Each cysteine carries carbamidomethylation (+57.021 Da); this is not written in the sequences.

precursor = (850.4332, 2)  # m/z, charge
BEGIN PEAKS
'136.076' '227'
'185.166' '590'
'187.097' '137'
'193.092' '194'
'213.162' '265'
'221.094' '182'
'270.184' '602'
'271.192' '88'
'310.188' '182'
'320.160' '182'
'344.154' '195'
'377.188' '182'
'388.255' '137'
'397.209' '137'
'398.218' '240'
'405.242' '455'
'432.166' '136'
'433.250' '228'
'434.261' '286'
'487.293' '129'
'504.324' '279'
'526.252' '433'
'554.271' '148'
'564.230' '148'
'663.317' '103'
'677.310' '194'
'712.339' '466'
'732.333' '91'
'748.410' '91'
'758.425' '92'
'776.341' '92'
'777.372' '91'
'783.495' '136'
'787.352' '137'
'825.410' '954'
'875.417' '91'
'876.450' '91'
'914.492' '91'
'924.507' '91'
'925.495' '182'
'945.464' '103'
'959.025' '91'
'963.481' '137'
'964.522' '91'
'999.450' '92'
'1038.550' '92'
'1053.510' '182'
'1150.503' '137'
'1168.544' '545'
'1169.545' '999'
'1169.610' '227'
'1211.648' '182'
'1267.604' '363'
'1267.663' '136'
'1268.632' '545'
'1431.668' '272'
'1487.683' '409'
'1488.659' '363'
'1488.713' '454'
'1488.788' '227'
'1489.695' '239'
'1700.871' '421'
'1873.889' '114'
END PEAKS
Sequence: VLGYVDEVLWESYK, near certain
Precursor error: +0.8 ppm; Cleavages seen: 9 of 13; Protein: Uncharacterized protein (T265_08063, A0A074ZF14); Protein's organism: Opisthorchis viverrini
Interpreted peaks: immonium Y at 136.08, a2+ at 185.17, b2+ at 213.16, b3+ at 270.18, internal GYV at 320.16, y3+ at 397.21, b4+ at 433.25, y4+ at 526.25, y5+ at 712.34, y6+ at 825.41, y8+ at 1053.51, y9+ at 1168.54, y10+ at 1267.60, y12+ at 1487.68

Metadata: Source organism: Opisthorchis viverrini. Experimental condition: material: extracellular vesicles pelleting at 15,000 g (microvesicles); extract: EV cargo (luminal) proteins. The digesting enzyme was trypsin. Acquisition instrument: TripleTOF 6600.